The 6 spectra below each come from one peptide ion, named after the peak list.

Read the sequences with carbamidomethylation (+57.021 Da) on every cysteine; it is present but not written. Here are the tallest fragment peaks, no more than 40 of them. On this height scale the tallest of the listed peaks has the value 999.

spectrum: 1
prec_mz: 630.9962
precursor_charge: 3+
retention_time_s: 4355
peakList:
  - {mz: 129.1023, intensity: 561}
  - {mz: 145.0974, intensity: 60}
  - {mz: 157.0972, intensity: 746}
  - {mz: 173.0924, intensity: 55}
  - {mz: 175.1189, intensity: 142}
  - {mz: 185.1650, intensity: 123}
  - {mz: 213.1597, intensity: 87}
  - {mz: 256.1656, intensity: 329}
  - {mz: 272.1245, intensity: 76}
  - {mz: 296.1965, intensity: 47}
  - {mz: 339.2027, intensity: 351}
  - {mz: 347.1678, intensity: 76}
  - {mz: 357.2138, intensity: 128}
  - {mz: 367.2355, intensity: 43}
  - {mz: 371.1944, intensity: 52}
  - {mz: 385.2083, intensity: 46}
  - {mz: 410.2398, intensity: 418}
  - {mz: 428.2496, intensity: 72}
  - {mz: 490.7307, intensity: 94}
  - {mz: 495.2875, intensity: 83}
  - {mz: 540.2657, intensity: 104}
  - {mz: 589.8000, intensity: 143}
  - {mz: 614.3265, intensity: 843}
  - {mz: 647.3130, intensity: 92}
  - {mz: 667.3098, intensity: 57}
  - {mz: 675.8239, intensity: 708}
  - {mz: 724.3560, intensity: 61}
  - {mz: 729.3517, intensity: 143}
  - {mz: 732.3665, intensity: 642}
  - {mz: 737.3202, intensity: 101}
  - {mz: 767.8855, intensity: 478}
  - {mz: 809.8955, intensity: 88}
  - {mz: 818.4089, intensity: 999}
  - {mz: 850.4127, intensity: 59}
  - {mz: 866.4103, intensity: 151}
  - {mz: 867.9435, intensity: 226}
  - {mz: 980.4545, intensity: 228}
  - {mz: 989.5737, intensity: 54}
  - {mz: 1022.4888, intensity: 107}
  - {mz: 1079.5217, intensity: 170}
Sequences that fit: {"[Carbamyl]-LVTAIGDVVNHDPAVGDR": "99%"}
Neutral mass: 1889.967 Da
Matched peaks: 175.1189 [y1 +R] | 347.1678 [y3 +GD] | 614.3265 [y6 +PAV] | 729.3517 [y7 +D] | 866.4103 [y8 +H] | 980.4545 [y9 +N] | 490.7307 [y9++] | 1079.5217 [y10 +V] | 540.2657 [y10++] | 589.8000 [y11++ +V] | 647.3130 [y12++ +D] | 675.8239 [y13++ +G] | 732.3665 [y14++ +I] | 767.8855 [y15++ +A] | 818.4089 [y16++ +T] | 867.9435 [y17++ +V] | 157.0972 [b1 +[Carbamyl]-L] | 256.1656 [b2 +V] | 357.2138 [b3 +T] | 428.2496 [b4 +A] | 667.3098 [y13-NH3++] | 809.8955 [y16-NH3++] | 339.2027 [b3-H2O] | 410.2398 [b4-H2O] | 850.4127 [b17-NH3++] | 129.1023 [a1] | 145.0974 [internal TA-CO] | 173.0924 [internal TA] | 272.1245 [internal GDV] | 371.1944 [internal GDVV] | 385.2083 [internal IGDV]

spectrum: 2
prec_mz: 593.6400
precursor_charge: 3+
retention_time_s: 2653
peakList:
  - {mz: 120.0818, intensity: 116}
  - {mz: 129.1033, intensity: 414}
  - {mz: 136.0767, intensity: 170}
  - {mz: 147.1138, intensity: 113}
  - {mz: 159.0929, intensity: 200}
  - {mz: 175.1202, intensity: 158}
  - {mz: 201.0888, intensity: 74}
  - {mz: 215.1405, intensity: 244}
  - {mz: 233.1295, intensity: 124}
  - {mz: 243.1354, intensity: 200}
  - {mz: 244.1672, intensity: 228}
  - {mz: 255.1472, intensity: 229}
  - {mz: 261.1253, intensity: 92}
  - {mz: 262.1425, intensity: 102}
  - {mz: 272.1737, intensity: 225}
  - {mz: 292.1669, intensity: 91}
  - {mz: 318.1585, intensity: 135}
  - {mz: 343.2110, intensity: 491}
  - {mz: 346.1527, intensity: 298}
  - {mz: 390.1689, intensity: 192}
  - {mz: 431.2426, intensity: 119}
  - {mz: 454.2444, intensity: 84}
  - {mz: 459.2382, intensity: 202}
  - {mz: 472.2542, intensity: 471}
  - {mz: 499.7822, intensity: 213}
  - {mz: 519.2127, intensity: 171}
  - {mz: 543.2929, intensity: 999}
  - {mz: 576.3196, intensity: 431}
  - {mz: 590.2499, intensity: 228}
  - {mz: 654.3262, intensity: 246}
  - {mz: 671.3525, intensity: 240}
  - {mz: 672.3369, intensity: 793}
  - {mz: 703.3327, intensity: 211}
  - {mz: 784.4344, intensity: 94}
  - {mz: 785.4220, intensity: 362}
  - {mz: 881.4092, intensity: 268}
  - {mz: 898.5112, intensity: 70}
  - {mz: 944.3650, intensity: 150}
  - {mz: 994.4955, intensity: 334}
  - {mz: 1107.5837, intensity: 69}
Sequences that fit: {"YKPYEEALLQ[Deamidated]AEAPR": "98%"}
Neutral mass: 1777.898 Da
Matched peaks: 175.1202 [y1 +R] | 272.1737 [y2 +P] | 343.2110 [y3 +A] | 472.2542 [y4 +E] | 543.2929 [y5 +A] | 672.3369 [y6 +Q[Deamidated]] | 785.4220 [y7 +L] | 898.5112 [y8 +L] | 292.1669 [b2 +YK] | 881.4092 [b7] | 994.4955 [b8 +L] | 1107.5837 [b9 +L] | 255.1472 [y2-NH3] | 454.2444 [y4-H2O] | 201.0888 [internal EA] | 215.1405 [internal LQ[Deamidated]-CO] | 233.1295 [internal PY-CO] | 243.1354 [internal LQ[Deamidated]] | 261.1253 [internal PY] | 390.1689 [internal PYE] | 519.2127 [internal PYEE] | 590.2499 [internal PYEEA] | 703.3327 [internal PYEEAL] | 136.0767 [Y immonium]

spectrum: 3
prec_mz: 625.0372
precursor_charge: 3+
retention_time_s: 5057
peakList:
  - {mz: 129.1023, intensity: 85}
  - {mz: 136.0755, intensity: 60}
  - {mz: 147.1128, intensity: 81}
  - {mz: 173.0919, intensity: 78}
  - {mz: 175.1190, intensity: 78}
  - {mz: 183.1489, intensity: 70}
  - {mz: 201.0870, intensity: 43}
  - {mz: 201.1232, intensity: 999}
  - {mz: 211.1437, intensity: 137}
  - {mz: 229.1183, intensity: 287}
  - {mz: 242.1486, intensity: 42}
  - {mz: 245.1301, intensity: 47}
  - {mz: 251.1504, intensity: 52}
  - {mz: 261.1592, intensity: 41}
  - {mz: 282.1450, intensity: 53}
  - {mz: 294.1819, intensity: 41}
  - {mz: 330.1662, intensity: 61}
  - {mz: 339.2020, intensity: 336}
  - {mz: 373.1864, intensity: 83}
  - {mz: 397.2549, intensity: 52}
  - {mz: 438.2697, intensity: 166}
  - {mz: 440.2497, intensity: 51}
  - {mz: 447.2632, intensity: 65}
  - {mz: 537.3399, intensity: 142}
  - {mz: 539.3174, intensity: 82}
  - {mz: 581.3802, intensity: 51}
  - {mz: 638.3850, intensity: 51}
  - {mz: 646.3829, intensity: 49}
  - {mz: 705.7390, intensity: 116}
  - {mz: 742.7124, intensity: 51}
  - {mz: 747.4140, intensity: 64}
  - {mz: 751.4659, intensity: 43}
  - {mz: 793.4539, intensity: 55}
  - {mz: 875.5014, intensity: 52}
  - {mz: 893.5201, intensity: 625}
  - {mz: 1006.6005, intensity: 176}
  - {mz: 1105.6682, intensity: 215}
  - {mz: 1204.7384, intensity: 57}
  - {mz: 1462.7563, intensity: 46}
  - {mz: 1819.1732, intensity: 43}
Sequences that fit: {"DITPLQVVLPNTALHLK at M+1": "90%"}
Neutral mass: 1872.090 Da (M+1 peak)
Matched peaks: 147.1128 [y1 +K] | 397.2549 [y3 +HL] | 581.3802 [y5 +AL] | 893.5201 [y8 +PNT] | 447.2632 [y8++] | 1006.6005 [y9 +L] | 1105.6682 [y10 +V] | 1204.7384 [y11 +V] | 229.1183 [b2 +DI] | 330.1662 [b3 +T] | 129.1023 [y1-H2O] | 875.5014 [y8-H2O] | 201.1232 [a2] | 173.0919 [internal TA] | 183.1489 [internal PL-CO] | 211.1437 [internal PL] | 242.1486 [internal LQ] | 251.1504 [internal LH] | 339.2020 [internal PLQ] | 438.2697 [internal PLQV] | 440.2497 [internal TPLQ] | 537.3399 [internal PLQVV]

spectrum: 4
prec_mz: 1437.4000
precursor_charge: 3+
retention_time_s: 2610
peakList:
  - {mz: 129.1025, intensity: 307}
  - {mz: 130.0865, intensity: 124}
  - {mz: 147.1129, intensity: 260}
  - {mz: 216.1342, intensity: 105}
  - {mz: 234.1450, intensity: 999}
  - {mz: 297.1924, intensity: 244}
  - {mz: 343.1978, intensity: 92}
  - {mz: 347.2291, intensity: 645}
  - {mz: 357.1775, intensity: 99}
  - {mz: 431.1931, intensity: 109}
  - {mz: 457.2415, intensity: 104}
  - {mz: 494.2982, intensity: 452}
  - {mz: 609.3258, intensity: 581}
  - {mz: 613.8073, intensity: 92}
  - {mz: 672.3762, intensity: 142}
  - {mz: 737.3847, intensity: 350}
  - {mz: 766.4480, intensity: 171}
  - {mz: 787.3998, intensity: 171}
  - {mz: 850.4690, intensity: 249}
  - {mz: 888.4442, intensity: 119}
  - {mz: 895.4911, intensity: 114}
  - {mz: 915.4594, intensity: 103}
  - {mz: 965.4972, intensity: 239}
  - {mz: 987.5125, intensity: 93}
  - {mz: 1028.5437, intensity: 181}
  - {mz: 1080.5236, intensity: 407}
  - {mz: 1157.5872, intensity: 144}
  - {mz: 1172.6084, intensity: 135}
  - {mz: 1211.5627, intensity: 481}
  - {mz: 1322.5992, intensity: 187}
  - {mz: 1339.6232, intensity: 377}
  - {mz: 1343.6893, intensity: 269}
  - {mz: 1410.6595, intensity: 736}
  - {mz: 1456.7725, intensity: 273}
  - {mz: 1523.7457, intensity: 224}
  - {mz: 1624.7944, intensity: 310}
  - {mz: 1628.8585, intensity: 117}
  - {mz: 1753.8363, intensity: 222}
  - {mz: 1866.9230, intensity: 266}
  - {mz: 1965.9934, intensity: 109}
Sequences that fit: {"FDPAKLDQIESVITATSANTQLVLETLAQMDDLQDFLSK at M+1": "85%"}
Neutral mass: 4309.178 Da (M+1 peak)
Matched peaks: 147.1129 [y1 +K] | 234.1450 [y2 +S] | 347.2291 [y3 +L] | 494.2982 [y4 +F] | 609.3258 [y5 +D] | 737.3847 [y6 +Q] | 850.4690 [y7 +L] | 965.4972 [y8 +D] | 1080.5236 [y9 +D] | 1211.5627 [y10 +M] | 1339.6232 [y11 +Q] | 1410.6595 [y12 +A] | 1523.7457 [y13 +L] | 1624.7944 [y14 +T] | 1753.8363 [y15 +E] | 1866.9230 [y16 +L] | 1965.9934 [y17 +V] | 431.1931 [b4] | 672.3762 [b6 +KL] | 787.3998 [b7 +D] | 915.4594 [b8 +Q] | 1028.5437 [b9 +I] | 1157.5872 [b10 +E] | 1343.6893 [b12 +SV] | 1456.7725 [b13 +I] | 1628.8585 [b15 +TA] | 1172.6084 [b22++] | 129.1025 [y1-H2O] | 130.0865 [y1-NH3] | 216.1342 [y2-H2O] | 1322.5992 [y11-NH3] | 613.8073 [b11-H2O++] | 297.1924 [internal PAK] | 343.1978 [internal TQL] | 357.1775 [internal LDQ] | 457.2415 [internal NTQL]

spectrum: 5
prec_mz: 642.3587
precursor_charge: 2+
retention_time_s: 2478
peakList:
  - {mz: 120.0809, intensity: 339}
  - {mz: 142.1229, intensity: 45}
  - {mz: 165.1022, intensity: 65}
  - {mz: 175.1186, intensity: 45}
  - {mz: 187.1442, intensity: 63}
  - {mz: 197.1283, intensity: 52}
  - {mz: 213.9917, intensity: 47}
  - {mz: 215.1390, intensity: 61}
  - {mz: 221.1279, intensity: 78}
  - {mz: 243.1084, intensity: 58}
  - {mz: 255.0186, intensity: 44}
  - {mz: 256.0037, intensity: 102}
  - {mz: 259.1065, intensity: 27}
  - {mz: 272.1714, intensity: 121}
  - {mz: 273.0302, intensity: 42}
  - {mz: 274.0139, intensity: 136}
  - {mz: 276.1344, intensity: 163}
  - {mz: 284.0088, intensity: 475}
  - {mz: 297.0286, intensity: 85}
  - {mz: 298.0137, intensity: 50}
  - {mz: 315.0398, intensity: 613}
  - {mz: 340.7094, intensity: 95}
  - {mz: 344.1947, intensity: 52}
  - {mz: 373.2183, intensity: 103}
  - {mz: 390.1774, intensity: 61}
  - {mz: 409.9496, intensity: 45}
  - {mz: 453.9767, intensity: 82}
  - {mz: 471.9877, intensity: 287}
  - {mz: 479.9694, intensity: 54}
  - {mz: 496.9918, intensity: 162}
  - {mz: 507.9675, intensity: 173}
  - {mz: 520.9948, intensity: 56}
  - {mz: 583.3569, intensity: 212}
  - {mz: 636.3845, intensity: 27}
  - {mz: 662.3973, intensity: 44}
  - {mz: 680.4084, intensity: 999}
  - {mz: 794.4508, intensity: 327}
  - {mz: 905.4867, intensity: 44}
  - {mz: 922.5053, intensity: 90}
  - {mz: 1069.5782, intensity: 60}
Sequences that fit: {"ITFQNPPITPR": "99%"}
Neutral mass: 1282.703 Da
Matched peaks: 175.1186 [y1 +R] | 272.1714 [y2 +P] | 373.2183 [y3 +T] | 583.3569 [y5 +PI] | 680.4084 [y6 +P] | 340.7094 [y6++] | 794.4508 [y7 +N] | 922.5053 [y8 +Q] | 1069.5782 [y9 +F] | 215.1390 [b2 +IT] | 662.3973 [y6-H2O] | 905.4867 [y8-NH3] | 197.1283 [b2-H2O] | 344.1947 [b3-H2O] | 187.1442 [a2] | 243.1084 [internal QN] | 276.1344 [internal FQ] | 390.1774 [internal FQN] | 120.0809 [F immonium]

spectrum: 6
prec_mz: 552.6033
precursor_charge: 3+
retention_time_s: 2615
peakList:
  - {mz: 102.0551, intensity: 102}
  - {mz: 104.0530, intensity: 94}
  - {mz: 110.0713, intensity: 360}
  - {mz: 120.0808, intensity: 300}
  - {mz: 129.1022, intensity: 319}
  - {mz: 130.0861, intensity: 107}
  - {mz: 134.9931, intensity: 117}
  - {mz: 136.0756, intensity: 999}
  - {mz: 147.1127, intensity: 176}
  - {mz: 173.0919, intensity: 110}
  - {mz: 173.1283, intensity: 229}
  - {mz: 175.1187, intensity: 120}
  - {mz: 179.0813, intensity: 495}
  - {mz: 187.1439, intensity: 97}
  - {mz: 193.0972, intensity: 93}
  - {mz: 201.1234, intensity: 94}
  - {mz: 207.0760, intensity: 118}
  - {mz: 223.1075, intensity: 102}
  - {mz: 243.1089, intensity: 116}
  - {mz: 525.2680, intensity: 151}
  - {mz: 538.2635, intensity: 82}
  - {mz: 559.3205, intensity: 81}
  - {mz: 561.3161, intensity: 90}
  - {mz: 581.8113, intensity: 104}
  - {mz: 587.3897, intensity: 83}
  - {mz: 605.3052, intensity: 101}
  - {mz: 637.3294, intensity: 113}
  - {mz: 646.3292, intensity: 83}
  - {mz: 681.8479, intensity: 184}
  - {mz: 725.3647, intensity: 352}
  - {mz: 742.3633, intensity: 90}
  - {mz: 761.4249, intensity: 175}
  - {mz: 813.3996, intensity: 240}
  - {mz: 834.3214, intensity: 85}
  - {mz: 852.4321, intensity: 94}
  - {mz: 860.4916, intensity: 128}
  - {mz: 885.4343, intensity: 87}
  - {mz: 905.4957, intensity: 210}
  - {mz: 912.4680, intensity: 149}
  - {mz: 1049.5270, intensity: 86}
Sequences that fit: {"[Carbamyl]-YSAELHVAHWNSAK": "99%"}
Neutral mass: 1654.788 Da
Matched peaks: 147.1127 [y1 +K] | 605.3052 [y5] | 742.3633 [y6 +H] | 813.3996 [y7 +A] | 912.4680 [y8 +V] | 1049.5270 [y9 +H] | 525.2680 [y9++] | 581.8113 [y10++ +L] | 646.3292 [y11++ +E] | 681.8479 [y12++ +A] | 725.3647 [y13++ +S] | 207.0760 [b1 +[Carbamyl]-Y] | 129.1022 [y1-H2O] | 130.0861 [y1-NH3] | 201.1234 [y2-NH3] | 637.3294 [y11-H2O++] | 179.0813 [a1] | 102.0551 [E immonium] | 110.0713 [H immonium] | 136.0756 [Y immonium]

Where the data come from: organism=Homo sapiens. The protease used was trypsin. Ions fragmented via HCD.